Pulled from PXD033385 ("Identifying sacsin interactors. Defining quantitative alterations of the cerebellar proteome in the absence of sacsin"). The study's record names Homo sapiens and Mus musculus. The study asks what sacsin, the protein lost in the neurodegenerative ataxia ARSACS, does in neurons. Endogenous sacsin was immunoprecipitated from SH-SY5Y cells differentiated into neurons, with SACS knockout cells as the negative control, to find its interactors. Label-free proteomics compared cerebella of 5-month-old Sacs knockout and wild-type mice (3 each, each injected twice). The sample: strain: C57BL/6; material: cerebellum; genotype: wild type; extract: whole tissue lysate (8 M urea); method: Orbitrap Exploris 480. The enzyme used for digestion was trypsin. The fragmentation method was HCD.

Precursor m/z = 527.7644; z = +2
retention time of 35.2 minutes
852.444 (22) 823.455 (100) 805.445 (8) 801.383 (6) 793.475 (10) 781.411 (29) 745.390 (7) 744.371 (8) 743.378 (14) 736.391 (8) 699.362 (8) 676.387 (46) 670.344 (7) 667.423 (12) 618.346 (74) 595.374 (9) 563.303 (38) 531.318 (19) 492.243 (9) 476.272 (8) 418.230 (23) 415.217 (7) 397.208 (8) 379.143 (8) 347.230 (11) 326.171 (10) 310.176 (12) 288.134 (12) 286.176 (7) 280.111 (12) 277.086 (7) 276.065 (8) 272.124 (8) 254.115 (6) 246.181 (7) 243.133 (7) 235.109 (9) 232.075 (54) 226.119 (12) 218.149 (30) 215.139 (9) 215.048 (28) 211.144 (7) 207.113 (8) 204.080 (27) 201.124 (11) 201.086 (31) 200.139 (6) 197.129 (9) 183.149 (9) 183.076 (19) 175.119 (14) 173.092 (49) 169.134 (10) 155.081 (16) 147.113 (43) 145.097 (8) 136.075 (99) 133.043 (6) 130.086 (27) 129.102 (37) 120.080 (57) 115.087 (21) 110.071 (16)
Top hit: AC(+57.02)FLSETVK, probability 0.99
Chemical formula: C46H75N11O15S | Theoretical neutral mass: 1053.5165 Da | Intensity explained: 38% | Backbone bonds with an ion: 8 of 8 | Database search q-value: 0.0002 | Organism: Mus musculus
Ions assigned: y7 823.46 | Imm-F 120.08 | b2 232.08 | y6 676.39 | y1 147.11 | y5 563.30 | y1-H2O 129.10 | a2 204.08 | y1-NH3 130.09 | y3 347.23 | y8++ 492.24 | y7-H2O 805.45 | y4 476.27 | b3 379.14 | y2 246.18 | Imm-C(cam) 133.04